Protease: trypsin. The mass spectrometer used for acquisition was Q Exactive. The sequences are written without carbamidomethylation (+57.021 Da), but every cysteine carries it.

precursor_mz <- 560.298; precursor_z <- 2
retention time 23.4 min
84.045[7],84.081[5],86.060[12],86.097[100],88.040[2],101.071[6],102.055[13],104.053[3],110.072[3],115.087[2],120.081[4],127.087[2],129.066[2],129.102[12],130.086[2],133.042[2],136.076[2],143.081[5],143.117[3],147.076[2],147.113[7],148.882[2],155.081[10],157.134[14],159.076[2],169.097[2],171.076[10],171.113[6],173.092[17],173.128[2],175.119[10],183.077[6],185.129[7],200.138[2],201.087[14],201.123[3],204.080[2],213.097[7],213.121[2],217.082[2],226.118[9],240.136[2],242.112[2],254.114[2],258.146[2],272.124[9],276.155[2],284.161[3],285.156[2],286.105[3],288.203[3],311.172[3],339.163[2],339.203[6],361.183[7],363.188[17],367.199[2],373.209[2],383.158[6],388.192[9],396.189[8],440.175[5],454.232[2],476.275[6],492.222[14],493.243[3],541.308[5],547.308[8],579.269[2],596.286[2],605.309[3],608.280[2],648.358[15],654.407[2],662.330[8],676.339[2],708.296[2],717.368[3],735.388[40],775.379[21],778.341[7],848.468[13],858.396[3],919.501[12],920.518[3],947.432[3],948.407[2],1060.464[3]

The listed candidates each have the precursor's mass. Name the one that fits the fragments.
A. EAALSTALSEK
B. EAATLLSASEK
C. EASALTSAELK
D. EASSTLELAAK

EAALSTALSEK, labeled A.

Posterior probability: 0.99
Fragment matches: [(84.045, "imm(E-18)"), (84.081, "imm(K-17)"), (86.097, "imm(L/I)"), (102.055, "a1"), (115.087, "int. AA-28"), (129.102, "y1-18"), (130.086, "y1-17"), (143.081, "int. AA"), (147.113, "y1"), (157.134, "int. AL-28"), (173.092, "a2"), (173.128, "int. LS-28"), (183.077, "b2-18"), (185.129, "int. AL"), (201.087, "b2"), (201.123, "int. LS"), (217.082, "int. SE"), (254.114, "b3-18"), (258.146, "y2-18"), (272.124, "b3"), (276.155, "y2"), (363.188, "y3"), (367.199, "b4-18"), (373.209, "int. ALST"), (454.232, "b5-18"), (476.275, "y4"), (547.308, "y5"), (648.358, "y6"), (735.388, "y7"), (848.468, "y8"), (919.501, "y9")]